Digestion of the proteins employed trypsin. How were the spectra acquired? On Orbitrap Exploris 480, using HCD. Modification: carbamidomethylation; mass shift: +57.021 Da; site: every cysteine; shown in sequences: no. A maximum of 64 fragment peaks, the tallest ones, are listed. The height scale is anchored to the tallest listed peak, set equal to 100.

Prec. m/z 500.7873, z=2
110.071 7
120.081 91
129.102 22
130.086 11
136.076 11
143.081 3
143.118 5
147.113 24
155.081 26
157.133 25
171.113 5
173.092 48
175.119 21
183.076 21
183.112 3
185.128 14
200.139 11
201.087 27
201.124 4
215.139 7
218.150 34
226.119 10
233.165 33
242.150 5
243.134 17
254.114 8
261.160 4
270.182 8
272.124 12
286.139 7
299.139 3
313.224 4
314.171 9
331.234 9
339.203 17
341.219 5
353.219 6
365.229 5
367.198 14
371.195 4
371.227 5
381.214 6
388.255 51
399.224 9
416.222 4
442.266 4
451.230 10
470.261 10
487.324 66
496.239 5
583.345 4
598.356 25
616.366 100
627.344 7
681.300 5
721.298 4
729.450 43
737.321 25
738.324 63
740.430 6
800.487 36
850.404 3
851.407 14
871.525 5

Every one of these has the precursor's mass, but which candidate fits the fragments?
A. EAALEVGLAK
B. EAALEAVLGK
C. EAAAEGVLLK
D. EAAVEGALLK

Option A. In terms of matched b and y ions, the counts are 12 for A, 9 for B, 7 for C and 8 for D.

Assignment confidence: high
Fragment assignments:
129.102 y1-H2O
130.086 y1-NH3
143.081 internal AA
143.118 internal GL-CO
147.113 y1
157.133 internal AL-CO
171.113 internal GL
173.092 a2
183.076 b2-H2O
185.128 internal AL
200.139 y2-H2O
201.087 b2
201.124 y2-NH3
215.139 internal LE-CO
218.150 y2
242.150 internal GLA
243.134 internal LE
254.114 b3-H2O
270.182 internal VGL
272.124 b3
286.139 internal EVG
313.224 y3-H2O
314.171 internal ALE
331.234 y3
341.219 internal VGLA
365.229 y7++
367.198 b4-H2O
371.227 y4-NH3
388.255 y4
399.224 internal LEVG
487.324 y5
496.239 b5-H2O
598.356 y6-H2O
616.366 y6
729.450 y7
800.487 y8
871.525 y9